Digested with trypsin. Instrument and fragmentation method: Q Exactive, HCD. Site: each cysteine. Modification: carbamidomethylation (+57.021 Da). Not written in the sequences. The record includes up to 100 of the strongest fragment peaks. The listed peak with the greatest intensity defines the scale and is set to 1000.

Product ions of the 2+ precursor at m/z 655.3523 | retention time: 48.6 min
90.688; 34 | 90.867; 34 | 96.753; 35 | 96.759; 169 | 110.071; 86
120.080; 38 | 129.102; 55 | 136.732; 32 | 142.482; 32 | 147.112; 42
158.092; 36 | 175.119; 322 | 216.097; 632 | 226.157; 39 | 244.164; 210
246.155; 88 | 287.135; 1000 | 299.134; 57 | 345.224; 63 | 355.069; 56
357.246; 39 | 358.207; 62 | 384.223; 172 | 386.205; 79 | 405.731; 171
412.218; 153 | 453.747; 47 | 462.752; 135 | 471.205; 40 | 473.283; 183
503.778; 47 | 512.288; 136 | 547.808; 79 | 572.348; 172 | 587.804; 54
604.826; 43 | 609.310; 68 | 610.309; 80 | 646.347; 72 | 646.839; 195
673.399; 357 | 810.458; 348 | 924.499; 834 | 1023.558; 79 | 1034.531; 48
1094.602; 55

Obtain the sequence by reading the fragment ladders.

The 2+ precursor ion, m/z 655.3523, has neutral mass 1308.690 Da.

y ladder from the C-terminus, baseline water + proton = 19.018:
y1 175.119: +156.101 = R
y2 246.155: +71.036 = A
y3 345.224: +99.069 = V
y4 473.283: +128.059 = Q
y5 572.348: +99.065 = V
y6 673.399: +101.051 = T
y7 810.458: +137.059 = H
y8 924.499: +114.041 = N
y9 1023.558: +99.059 = V
y10 1094.602: +71.044 = A
MH+ exceeds the last y ion by 215.10, corresponding to a gap consistent with N + T, or Q + S

b ions: N-terminus first, starting mass one proton (1.007):
b2 216.097: +215.090 = a gap consistent with N + T, or Q + S
b3 287.135: +71.038 = A
b4 386.205: +99.070 = V

The steps fix (215.090 Da)AVNHTVQVAR, where a mass stands for residues that they leave open.

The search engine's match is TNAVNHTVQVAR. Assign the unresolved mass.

215.090 = TN (calculated 215.091)
Whole peptide: calculated 1308.690 Da, measured 1308.690.

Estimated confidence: secure, 99%
Annotation:
110.071: immonium H
158.092: y1-NH3
175.119: y1
216.097: b2
246.155: y2
287.135: b3
345.224: y3
358.207: a4
386.205: b4
405.731: y7++
453.747: y8-H2O++
462.752: y8++
473.283: y4
503.778: y9-NH3++
512.288: y9++
547.808: y10++
572.348: y5
604.826: y11++
646.347: precursor-H2O++
646.839: precursor-NH3++
673.399: y6
810.458: y7
924.499: y8
1023.558: y9
1094.602: y10